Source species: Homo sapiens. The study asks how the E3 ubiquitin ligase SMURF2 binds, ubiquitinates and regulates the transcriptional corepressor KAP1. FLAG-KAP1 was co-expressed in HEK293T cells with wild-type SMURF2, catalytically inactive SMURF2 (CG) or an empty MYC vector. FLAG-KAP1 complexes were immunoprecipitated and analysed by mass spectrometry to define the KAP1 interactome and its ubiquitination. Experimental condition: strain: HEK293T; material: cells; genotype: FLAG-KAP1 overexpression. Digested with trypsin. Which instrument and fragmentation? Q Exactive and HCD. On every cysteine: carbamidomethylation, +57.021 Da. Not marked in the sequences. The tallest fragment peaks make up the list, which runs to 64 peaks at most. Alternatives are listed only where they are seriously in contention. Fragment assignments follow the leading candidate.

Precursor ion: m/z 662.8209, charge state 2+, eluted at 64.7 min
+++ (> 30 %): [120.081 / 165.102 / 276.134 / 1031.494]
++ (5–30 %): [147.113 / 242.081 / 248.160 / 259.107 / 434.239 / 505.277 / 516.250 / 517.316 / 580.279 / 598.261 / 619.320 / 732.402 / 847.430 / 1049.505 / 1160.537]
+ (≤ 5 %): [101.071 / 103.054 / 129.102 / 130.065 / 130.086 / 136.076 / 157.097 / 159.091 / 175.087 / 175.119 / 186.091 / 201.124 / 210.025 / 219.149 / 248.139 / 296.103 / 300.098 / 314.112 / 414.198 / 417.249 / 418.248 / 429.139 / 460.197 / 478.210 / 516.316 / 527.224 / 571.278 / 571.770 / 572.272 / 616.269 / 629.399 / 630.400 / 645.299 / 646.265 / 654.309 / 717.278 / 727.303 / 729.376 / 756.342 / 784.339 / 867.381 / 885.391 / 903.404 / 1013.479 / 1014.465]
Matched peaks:
mz,ion
147.113,y1+
248.160,y2+
434.239,y3+
505.277,y4+
619.320,y5+
732.402,y6+
847.430,y7+
1049.505,y8+
276.134,b2+
478.210,b3+
129.102,y1-H2O+
130.086,y1-NH3+
1031.494,y8-H2O+
516.250,y8-H2O++
580.279,y9-H2O++
259.107,b2-NH3+
460.197,b3-H2O+
248.139,a2+
654.309,precursor-NH3++
414.198,int(DLNA)
101.071,imm. Q
120.081,imm. F
159.091,imm. W
Putative peptide: FQW[+15.9949]DLNAWTK
Match confidence: high, 90%
Modified residues: oxidation on W3; Elemental formula: C63H85N15O17; Calculated mass: 1323.6248 Da; Error: +1.9 ppm; Bonds covered: 8 of 9; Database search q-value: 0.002; Protein match: Transcription intermediary factor 1-beta (TRIM28, Q13263); Position in protein: 391-400; Measured neutral mass: 1323.627 Da; Order not shown by the fragments: F1-Q2